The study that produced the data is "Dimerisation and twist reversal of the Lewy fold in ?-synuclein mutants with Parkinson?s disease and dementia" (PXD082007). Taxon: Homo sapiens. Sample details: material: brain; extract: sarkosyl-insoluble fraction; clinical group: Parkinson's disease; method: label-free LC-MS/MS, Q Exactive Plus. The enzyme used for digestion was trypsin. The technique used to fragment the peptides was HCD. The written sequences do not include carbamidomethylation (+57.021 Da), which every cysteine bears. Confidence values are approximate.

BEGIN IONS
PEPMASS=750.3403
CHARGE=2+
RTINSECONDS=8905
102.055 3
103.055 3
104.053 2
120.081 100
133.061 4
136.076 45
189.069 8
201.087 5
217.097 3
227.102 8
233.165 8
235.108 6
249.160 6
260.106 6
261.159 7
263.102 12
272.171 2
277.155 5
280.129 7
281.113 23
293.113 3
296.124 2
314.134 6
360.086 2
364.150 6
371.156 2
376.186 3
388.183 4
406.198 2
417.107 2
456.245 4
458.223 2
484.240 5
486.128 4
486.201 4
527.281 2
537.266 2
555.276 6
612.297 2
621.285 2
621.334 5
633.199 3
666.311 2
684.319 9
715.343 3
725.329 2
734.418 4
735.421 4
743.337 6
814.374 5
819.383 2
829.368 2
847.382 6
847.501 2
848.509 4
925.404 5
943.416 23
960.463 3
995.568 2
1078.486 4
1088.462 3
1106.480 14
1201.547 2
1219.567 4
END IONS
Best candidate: MGAPESGLAEYLFD
Assignment confidence: very high, 99%
Modifications: none | Chemical formula: C67H98N14O23S | Monoisotopic mass: 1498.6650 Da | Bonds covered: 8 of 13 | Protein: Ferritin heavy chain (FTH1, P02794) | Species: Homo sapiens | Precursor neutral mass: 1498.666 Da | Order taken from the database: M1-G2, P4-E5, S6-L8, F13-D14
Annotated peaks:
281.113  y2
189.069  b2
260.106  b3
486.201  b5
743.337  b8
814.374  b9
943.416  b10
1106.480  b11
1219.567  b12
263.102  y2-H2O
376.186  y3-H2O
725.329  b8-H2O
925.404  b10-H2O
1088.462  b11-H2O
1201.547  b12-H2O
715.343  a8
1078.486  a11
201.087  int. AE
227.102  int. PE
233.165  int. LF-CO
249.160  int. YL-CO
261.159  int. LF
277.155  int. YL
293.113  int. EY
296.124  int. PES-H2O
314.134  int. PES
364.150  int. AEY
371.156  int. PESG
406.198  int. EYL
484.240  int. PESGL
555.276  int. PESGLA
102.055  Imm-E
104.053  Imm-M
120.081  Imm-F
136.076  Imm-Y